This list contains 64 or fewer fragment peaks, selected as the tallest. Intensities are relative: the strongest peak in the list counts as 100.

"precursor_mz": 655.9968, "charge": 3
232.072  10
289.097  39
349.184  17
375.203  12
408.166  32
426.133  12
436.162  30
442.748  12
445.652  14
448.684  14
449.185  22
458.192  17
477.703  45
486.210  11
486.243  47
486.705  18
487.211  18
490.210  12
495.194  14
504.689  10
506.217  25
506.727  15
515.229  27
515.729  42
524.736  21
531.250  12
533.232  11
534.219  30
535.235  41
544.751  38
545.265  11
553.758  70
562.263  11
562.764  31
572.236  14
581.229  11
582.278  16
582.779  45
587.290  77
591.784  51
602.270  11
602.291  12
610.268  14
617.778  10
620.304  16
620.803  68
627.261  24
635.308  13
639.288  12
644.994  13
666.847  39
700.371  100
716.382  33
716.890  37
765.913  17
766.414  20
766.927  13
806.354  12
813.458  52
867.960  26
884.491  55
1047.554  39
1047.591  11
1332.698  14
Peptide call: C(cam)AGFVVGDLYALLTHSSR, 99%
Modified residues: carbamidomethylation on C1 | Molecular formula: C87H136N24O26S | Calculated monoisotopic mass: 1964.9778 Da | Organism: Homo sapiens | Measured neutral mass: 1964.969 Da | Stretches of unproven order: C1-A2, G7-D8, S16-R18
Peak labels:
232.072  10 b2+
289.097  39 b3+
349.184  17 y3+
375.203  12 int AGFV
408.166  32 a4+
426.133  12 unassigned
436.162  30 b4+
442.748  12 y8++
445.652  14 unassigned
448.684  14 unassigned
449.185  22 unassigned
458.192  17 unassigned
477.703  45 unassigned
486.210  11 unassigned
486.243  47 y4+
486.705  18 unassigned
487.211  18 unassigned
490.210  12 unassigned
495.194  14 unassigned
504.689  10 unassigned
506.217  25 unassigned
506.727  15 unassigned
515.229  27 unassigned
515.729  42 unassigned
524.736  21 unassigned
531.250  12 unassigned
533.232  11 unassigned
534.219  30 unassigned
535.235  41 b5+
544.751  38 unassigned
545.265  11 unassigned
553.758  70 unassigned
562.263  11 unassigned
562.764  31 unassigned
572.236  14 unassigned
581.229  11 unassigned
582.278  16 unassigned
582.779  45 unassigned
587.290  77 y5+
591.784  51 unassigned
602.270  11 unassigned
602.291  12 unassigned
610.268  14 unassigned
617.778  10 unassigned
620.304  16 unassigned
620.803  68 unassigned
627.261  24 unassigned
635.308  13 unassigned
639.288  12 unassigned
644.994  13 unassigned
666.847  39 y12++
700.371  100 y6+
716.382  33 y13++
716.890  37 y13++ iso1
765.913  17 y14++
766.414  20 y14++ iso1
766.927  13 unassigned
806.354  12 b8+
813.458  52 y7+
867.960  26 y16++
884.491  55 y8+
1047.554  39 y9+
1047.591  11 unassigned
1332.698  14 y12+

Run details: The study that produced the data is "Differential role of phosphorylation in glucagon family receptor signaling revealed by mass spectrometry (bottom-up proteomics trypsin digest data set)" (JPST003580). organism=Homo sapiens. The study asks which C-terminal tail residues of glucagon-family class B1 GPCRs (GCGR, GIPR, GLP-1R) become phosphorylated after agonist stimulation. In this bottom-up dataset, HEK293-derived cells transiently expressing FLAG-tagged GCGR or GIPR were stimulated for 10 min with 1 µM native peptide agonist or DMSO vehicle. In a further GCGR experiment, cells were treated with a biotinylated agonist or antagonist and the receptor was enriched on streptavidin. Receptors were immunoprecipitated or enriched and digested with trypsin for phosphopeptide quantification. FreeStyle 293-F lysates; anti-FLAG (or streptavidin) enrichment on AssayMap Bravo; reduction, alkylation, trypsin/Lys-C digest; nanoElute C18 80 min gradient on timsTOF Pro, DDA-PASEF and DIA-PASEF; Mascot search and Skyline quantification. The sample: strain: FreeStyle 293-F; material: cells; treatment: biotinylated GCGR agonist; dose: 1 µM; time: 10 min. The digesting enzyme was trypsin.